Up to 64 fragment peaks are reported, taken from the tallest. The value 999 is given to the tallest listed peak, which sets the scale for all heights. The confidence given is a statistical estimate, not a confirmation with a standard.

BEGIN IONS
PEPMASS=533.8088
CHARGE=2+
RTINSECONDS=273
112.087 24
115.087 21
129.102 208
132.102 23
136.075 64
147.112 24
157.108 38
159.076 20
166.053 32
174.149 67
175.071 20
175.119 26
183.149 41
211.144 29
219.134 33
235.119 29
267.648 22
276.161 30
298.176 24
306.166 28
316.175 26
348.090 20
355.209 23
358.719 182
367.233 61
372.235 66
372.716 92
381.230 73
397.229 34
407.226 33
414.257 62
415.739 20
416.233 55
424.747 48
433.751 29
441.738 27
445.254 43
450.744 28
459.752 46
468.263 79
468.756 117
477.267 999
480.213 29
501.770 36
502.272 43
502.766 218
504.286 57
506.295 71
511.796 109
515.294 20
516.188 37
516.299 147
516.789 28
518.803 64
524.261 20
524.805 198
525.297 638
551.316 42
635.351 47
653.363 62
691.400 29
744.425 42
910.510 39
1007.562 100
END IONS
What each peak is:
ion	m/z
y1 +L	132.10
y2 +S	219.13
y3 +S	306.17
y5 +PI	516.30
y6 +H	653.36
y8 +TR	910.51
b3 +RTR	414.26
b4 +H	551.32
b4++	276.16
b6++ +PI	381.23
b7++ +S	424.75
b8++ +S	468.26
y6-H2O	635.35
b3-NH3	397.23
b4-NH3++	267.65
b5-NH3++	316.18
b6-NH3	744.43
b6-NH3++	372.72
b7-H2O++	415.74
b7-NH3++	416.23
b8-NH3++	459.75
p-H2O++	524.81
p-NH3++	525.30
int(PIS)	298.18
imm. R-NH3	112.09
Peptide call: RTRHPISSL
Certainty: near certain, 99%
Not ruled out: none in contention
Modified residues: none; Molecular formula: C45H79N17O13; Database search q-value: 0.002; Organism: Homo sapiens; Observed mass: 1065.603 Da; Order not fixed by the main ion series: T2-R3, P5-I6

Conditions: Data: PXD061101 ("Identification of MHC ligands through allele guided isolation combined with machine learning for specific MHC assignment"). The biological source of the sample is Homo sapiens. Sample conditions: strain: LP-1; material: cell line MHC class I immunopeptides; extract: 35% acetonitrile C18 elution. Proteolytic digestion was not part of the sample preparation. Instrument = Q Exactive; fragmentation = HCD.